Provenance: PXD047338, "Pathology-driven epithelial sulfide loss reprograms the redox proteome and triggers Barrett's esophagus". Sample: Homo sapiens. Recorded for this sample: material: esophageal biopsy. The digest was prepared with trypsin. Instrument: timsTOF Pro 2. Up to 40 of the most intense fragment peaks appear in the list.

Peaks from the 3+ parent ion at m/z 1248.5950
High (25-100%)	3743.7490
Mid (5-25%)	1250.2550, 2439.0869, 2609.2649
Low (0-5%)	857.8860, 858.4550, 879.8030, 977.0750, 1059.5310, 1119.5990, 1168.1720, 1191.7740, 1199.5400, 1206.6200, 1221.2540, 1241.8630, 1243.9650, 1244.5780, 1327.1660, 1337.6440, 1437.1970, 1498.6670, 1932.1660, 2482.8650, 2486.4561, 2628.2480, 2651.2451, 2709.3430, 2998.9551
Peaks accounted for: 1059.5310: b(10); 1206.6200: b(11); 1498.6670: y(12); 2439.0869: y(21); 2651.2451: b(24); 3743.7490: precursor
Top hit: KIGYNPDTVAFVPISGWNGDNM[Dioxidation]LEPSANM[Oxidation]PWFK, very low, 20%; else KIGYNPDTVAFVPISGWNGDNM[Dioxidation]LEPSANMPW[Oxidation]FK, very low, 10%; else none of these, medium, 70%